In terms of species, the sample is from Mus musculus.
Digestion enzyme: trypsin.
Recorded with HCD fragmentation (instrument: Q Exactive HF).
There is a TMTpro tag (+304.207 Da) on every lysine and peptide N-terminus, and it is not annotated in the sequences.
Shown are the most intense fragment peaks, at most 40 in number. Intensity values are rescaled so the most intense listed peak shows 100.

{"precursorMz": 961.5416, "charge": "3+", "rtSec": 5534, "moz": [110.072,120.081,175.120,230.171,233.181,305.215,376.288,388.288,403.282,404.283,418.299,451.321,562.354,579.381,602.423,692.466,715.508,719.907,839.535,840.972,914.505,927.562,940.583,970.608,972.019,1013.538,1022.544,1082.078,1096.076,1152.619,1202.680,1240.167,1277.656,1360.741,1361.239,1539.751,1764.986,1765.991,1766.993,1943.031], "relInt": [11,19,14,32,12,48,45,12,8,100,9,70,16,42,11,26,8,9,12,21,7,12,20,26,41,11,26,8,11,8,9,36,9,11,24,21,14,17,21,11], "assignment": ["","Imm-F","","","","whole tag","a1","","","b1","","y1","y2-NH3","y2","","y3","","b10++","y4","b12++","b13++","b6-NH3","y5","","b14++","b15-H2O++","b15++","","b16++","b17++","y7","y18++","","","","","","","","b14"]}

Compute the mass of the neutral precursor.
2881.603 Da = 3 × (m/z − 1.00728).

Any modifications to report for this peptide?
No.

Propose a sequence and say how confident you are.
VPTVSRPYSFIEFDTFIQK 99%

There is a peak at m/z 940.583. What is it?
Peak m/z 940.583 -> y5: the last 5 residues (TFIQK), charge 1+.